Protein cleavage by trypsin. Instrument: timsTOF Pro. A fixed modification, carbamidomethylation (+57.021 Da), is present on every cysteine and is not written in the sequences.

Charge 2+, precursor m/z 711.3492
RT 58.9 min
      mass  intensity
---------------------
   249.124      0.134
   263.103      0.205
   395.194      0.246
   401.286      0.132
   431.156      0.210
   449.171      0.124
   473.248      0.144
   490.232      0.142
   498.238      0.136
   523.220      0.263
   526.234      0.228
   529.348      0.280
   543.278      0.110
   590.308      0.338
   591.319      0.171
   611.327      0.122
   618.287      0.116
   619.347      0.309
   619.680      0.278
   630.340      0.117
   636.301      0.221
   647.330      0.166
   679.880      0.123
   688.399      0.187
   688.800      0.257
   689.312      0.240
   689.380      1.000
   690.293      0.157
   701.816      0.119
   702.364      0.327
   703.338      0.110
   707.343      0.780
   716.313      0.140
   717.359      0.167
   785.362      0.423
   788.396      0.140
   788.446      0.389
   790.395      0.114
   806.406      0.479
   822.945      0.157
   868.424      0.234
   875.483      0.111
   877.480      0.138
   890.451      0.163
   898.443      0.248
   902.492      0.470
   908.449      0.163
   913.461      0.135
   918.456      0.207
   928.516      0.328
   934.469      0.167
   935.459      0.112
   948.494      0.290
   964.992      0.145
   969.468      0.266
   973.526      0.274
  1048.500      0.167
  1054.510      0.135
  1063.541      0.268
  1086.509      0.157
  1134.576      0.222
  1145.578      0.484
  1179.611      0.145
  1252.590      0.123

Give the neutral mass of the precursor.
In daltons, 1420.684, from (m/z − 1.00728) × 2.

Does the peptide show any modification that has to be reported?
No, none.

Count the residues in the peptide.
It contains 12 residues.

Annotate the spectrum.
m/z 401.286: y3 +LIR
m/z 529.348: y4 +Q
m/z 689.380: y5 +C
m/z 788.446: y6 +V
m/z 902.492: y7 +N
m/z 973.526: y8 +A
m/z 1145.578: y10 +GD
m/z 449.171: b4
m/z 431.156: b4-H2O
m/z 249.124: a2

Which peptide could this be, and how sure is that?
1) EFGDANVCQLIR [near certain]

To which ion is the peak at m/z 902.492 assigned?
It is y7 at m/z 902.492: the last 7 residues (NVCQLIR), charge 1+.

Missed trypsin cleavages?
None present.